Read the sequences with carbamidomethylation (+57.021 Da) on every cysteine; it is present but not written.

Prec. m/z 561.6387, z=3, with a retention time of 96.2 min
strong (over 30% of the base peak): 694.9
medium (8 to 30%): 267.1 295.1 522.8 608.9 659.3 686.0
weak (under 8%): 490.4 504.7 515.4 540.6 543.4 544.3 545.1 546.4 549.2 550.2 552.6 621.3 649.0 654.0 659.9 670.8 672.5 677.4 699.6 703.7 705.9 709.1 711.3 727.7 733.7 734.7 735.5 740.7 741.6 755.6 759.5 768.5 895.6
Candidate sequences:
#1 FFATGDPTHITNIIK[Label:13C(6)15N(2)] [0.99]
Formula: C72[13C]6H119N17[15N]2O22
Theoretical neutral mass: 1681.8919 Da
Precursor mass error: +1.4 ppm
Matched intensity: 68%
Backbone bonds with an ion: 5 of 14
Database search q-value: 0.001
From protein: Glutamate racemase (murI, A6QG53)
Location: 236-250
Species: Staphylococcus aureus
Neutral mass: 1681.894 Da
Order taken from the database: G5-D6, P7-K15
Peak annotations: 522.8 -> y9 2+ | 608.9 -> y11 2+ | 659.3 -> y12 2+ | 694.9 -> y13 2+ | 768.5 -> y14 2+ | 295.1 -> b2 | 686.0 -> y13-H2O 2+ | 621.3 -> b6-H2O | 267.1 -> a2

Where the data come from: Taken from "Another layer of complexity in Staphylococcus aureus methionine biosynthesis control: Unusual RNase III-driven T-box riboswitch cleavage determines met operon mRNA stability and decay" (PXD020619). The biological source of the sample is Staphylococcus aureus subsp. aureus str. Newman. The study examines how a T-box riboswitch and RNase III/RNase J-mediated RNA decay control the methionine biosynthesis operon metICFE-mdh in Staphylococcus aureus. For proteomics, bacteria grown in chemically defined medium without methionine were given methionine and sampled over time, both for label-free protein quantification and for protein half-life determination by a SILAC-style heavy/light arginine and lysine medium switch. Protein cleavage by trypsin. Precursor fragmentation: CID. Fragment masses are of low resolution, good to about 0.5 m/z.